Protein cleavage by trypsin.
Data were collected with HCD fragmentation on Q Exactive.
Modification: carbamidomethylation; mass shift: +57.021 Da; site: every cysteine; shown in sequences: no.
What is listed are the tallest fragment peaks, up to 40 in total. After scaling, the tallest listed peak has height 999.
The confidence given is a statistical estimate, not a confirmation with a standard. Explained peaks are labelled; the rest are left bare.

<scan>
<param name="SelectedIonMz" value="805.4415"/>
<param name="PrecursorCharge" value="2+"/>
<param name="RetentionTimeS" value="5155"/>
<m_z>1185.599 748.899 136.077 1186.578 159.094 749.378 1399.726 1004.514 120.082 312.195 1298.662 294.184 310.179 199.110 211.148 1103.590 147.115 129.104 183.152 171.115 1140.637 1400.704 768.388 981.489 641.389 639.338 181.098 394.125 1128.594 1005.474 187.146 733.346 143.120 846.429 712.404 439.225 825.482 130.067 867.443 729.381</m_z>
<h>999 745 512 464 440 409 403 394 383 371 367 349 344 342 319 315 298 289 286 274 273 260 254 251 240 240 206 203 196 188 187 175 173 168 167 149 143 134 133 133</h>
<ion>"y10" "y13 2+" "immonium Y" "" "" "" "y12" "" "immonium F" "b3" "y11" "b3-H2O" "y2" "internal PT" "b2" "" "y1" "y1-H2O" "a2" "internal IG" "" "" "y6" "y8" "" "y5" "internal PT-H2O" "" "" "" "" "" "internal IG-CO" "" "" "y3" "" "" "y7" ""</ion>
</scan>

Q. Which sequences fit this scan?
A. IPTIGFNVETVEYK, 99%

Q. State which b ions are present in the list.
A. b2 and b3.

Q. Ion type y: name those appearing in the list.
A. y1, y2, y3, y5, y6, y7, y8, y10, y11, y12 and y13.

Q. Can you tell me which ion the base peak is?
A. The identity of the m/z 1185.599 peak is y10: the last 10 residues (GFNVETVEYK), charge 1+.

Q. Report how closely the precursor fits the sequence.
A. The m/z calculates to 805.4272, so the error is +17.7 ppm.